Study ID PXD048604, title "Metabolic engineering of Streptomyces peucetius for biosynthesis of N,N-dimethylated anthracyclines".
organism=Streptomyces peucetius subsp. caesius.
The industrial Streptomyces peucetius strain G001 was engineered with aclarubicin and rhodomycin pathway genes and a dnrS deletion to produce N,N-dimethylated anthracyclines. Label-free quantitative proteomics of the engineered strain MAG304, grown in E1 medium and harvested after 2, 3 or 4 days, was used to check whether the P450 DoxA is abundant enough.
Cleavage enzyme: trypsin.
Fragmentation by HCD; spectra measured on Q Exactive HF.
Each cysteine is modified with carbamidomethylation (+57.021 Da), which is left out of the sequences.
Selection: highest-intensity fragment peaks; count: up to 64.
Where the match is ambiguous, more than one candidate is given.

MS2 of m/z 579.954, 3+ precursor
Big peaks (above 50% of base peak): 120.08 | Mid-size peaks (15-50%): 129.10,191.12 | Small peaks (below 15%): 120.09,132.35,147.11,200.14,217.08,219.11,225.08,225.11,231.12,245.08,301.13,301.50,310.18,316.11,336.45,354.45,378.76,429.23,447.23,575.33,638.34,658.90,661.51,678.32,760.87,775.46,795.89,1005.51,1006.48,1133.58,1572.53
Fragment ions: Imm-F (120.08) | y1-18 (129.10) | y1 (147.11) | a2 (191.12) | internal-AK (200.14) | internal-DE-28 (217.08) | b2 (219.11) | internal-DE (245.08) | internal-HY (301.13) | y2 (310.18) | internal-ADE (316.11) | y3 (447.23) | y4 (575.33) | y11^2+ (638.34) | y6 (775.46) | y14^2+ (795.89) | y8 (1005.51) | y9 (1133.58)
Plausible peptides:
1) FADEAAKDDSIKHYK [almost certain]
Modifications: none | Molecular formula: C77H116N20O26 | Matched intensity: 78% | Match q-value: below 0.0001 | Precursor neutral mass: 1736.840 Da